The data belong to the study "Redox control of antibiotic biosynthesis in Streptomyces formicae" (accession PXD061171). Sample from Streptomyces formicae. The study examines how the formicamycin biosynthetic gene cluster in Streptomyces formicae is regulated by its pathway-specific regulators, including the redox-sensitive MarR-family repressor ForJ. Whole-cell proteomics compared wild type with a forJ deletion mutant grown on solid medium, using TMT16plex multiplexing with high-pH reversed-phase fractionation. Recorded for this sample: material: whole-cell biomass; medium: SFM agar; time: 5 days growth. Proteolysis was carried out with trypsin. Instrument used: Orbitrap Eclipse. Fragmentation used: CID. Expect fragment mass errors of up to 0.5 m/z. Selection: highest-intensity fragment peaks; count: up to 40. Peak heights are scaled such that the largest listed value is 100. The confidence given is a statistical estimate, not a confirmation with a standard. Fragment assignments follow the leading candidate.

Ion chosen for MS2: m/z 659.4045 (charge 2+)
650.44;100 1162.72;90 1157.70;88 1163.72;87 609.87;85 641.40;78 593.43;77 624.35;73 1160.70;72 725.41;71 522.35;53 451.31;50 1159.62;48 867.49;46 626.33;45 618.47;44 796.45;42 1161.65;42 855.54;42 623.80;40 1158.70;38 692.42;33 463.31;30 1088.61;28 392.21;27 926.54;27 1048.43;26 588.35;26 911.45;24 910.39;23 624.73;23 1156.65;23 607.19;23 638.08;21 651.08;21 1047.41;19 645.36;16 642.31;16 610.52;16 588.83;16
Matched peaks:
* 451.31 = y1
* 522.35 = y2
* 593.43 = y3
* 692.42 = y4
* 855.54 = y5
* 926.54 = y6
* 392.21 = b1
* 463.31 = b2
* 626.33 = b3
* 725.41 = b4
* 796.45 = b5
* 867.49 = b6
* 650.44 = precursor-H2O^2
Top hit: [TMTpro]-SAYVAAK[TMTpro]
Confidence: firm
Competing matches: none found
Mods: a TMTpro tag on the N-terminus and a TMTpro tag on K7; Calculated mass: 1316.7949 Da; Precursor error: -0.4 ppm; Bond coverage: 6 of 6; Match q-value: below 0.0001; Observed mass: 1316.794 Da; Order not fixed by the main ion series: none